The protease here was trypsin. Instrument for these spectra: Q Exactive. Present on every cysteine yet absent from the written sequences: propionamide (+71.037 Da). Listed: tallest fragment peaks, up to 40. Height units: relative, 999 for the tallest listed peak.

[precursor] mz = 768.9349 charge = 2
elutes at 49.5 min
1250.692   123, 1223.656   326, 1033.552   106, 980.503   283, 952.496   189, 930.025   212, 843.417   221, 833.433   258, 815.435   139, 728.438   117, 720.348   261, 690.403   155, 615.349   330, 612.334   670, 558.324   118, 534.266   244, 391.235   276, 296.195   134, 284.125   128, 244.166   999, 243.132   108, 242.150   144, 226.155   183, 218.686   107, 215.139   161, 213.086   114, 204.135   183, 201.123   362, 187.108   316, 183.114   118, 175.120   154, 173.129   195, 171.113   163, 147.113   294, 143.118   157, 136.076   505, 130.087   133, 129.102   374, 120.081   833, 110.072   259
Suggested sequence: LSLPADHLWIFPK
Confidence: 0.99
Modifications: none
Elemental formula: C76H113N17O17
Calculated mass: 1535.8500 Da
Mass error: +3.4 ppm
Matched intensity: 60%
Bond coverage: 7 of 12
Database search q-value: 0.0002
Precursor neutral mass: 1535.855 Da
Order not shown by the fragments: L1-S2, P4-L8
Fragment matches:
- 110.07: H immonium
- 120.08: F immonium
- 129.10: y1-18
- 130.09: y1-17
- 147.11: y1
- 173.13: a2
- 183.11: b2-18
- 201.12: b2
- 226.16: y2-18
- 244.17: y2
- 284.13: int PAD
- 296.20: b3-18
- 391.24: y3
- 534.27: int PADHL
- 612.33: y10^2
- 690.40: y5
- 720.35: int PADHLW
- 1033.55: b9
- 1223.66: y10